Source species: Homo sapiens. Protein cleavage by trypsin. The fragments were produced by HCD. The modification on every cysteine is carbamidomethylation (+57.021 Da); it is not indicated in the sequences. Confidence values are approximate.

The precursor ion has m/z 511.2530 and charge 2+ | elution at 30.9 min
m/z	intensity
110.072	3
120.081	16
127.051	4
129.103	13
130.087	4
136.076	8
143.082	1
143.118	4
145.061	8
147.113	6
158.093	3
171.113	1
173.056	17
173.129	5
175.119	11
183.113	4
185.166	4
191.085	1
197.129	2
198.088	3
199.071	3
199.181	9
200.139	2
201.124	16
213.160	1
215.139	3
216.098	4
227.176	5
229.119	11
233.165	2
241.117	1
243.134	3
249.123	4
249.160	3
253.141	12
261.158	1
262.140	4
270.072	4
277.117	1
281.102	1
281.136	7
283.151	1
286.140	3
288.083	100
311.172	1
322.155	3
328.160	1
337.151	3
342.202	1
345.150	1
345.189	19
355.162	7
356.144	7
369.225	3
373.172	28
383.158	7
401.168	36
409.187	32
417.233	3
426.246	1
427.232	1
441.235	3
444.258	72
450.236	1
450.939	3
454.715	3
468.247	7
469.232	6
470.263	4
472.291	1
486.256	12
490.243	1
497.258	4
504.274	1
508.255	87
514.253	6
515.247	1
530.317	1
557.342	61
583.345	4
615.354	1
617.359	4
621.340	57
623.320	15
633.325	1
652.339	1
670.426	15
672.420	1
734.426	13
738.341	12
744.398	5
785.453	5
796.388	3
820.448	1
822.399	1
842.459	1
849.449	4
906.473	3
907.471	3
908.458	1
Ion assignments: 145.061 a2, 158.093 y1-NH3, 173.056 b2, 175.119 y1, 185.166 IV-CO internal, 199.181 LI-CO internal, 201.124 DL-CO internal, 213.160 IV internal, 227.176 LI internal, 229.119 DL internal, 270.072 b3-H2O, 286.140 GDL internal, 288.083 b3, 311.172 y5++, 322.155 y2, 342.202 DLI internal, 345.189 y3-CH4SO, 373.172 a4, 383.158 b4-H2O, 401.168 b4, 409.187 y3, 444.258 y4-CH4SO, 486.256 a5, 490.243 y4-H2O, 508.255 y4, 514.253 b5, 557.342 y5-CH4SO, 621.340 y5, 670.426 y6-CH4SO, 734.426 y6, 785.453 y7-CH4SO, 849.449 y7, 906.473 y8
Candidate: DGDLIVSM(ox)R
Match confidence: firm, 99%
Mods: oxidation on M8
Elemental formula: C41H72N12O16S
Error: +0.4 ppm
Share of listed intensity explained: 73%
Cleavages seen: 8 of 8
Protein match: Histone-lysine N-methyltransferase SETDB1 (SETDB1, Q15047)
Location: 195-203
Protein's organism: Homo sapiens
Precursor neutral mass: 1020.491 Da
Residues whose order the peaks leave open: none